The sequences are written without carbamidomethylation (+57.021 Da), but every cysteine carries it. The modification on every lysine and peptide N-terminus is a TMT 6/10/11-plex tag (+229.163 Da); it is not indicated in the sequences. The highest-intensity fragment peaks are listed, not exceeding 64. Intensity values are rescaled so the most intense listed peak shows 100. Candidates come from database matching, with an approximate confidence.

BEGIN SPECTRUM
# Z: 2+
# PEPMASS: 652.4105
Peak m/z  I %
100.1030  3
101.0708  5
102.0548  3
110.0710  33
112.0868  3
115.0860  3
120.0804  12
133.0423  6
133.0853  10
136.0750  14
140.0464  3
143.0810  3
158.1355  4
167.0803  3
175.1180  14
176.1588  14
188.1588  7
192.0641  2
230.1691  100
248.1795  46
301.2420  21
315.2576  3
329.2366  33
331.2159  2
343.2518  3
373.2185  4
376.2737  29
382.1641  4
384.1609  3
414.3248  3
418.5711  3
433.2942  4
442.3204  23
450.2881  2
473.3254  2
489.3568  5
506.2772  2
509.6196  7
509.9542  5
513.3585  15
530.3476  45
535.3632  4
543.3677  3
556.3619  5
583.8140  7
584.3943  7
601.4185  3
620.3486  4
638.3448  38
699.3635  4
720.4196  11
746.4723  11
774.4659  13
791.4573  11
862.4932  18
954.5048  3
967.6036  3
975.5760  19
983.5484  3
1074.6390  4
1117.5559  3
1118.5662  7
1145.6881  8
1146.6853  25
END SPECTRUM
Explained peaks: 376.2737 is y1 +K, 433.2942 is y2 +G, 530.3476 is y3 +P, 720.4196 is y4 +W(+3.99), 791.4573 is y5 +A, 862.4932 is y6 +A, 975.5760 is y7 +I, 329.2366 is b1 +V, 442.3204 is b2 +I, 513.3585 is b3 +A, 584.3943 is b4 +A, 774.4659 is b5 +W(+3.99), 301.2420 is a1, 414.3248 is a2, 746.4723 is a5, 230.1691 is cleaved tag
Call: VIAAW(+3.99)PGK, 90%
Mods: oxidation to kynurenine on W5
Monoisotopic mass: 1302.8066 Da
Matched intensity: 51%
Observed mass: 1302.806 Da
Order not shown by the fragments: none

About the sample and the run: organism=Nematostella vectensis. Sample details: material: decellularized mesoglea (extracellular matrix). Cleavage enzyme: trypsin. Instrument = Q Exactive.